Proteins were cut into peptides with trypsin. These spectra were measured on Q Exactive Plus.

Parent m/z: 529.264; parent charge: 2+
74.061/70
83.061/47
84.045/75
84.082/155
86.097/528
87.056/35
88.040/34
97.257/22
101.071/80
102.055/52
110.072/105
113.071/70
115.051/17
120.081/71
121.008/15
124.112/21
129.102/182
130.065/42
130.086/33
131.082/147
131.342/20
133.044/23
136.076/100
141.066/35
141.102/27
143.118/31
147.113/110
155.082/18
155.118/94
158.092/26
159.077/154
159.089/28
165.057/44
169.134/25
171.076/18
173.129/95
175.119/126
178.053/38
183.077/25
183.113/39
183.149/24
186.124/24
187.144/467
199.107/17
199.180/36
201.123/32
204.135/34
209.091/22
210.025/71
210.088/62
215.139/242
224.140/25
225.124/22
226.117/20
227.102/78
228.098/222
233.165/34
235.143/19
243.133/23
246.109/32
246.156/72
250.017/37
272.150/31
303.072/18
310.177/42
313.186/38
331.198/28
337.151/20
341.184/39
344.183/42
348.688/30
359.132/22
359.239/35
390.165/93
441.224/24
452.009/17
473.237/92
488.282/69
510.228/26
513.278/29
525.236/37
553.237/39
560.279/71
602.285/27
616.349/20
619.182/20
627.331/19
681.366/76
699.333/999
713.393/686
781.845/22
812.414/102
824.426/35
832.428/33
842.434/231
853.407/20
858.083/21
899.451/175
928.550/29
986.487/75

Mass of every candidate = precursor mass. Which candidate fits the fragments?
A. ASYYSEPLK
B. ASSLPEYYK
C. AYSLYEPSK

The peptide is ASSLPEYYK (B). Matches among the b and y ions: 4 for A, 10 for B and 3 for C.

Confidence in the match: almost certain
Assigned peaks: 84.045: imm E-H2O, 84.082: imm K-NH3, 86.097: imm L/I, 102.055: imm E, 129.102: y1-H2O+, 130.086: y1-NH3+, 131.082: a2+, 136.076: imm Y, 141.066: b2-H2O+, 147.113: y1+, 159.077: b2+, 228.098: b3-H2O+, 246.109: b3+, 310.177: y2+, 341.184: b4-H2O+, 390.165: internal-PEY, 441.224: y7-H2O++, 473.237: y3+, 602.285: y4+, 699.333: y5+, 812.414: y6+, 899.451: y7+, 986.487: y8+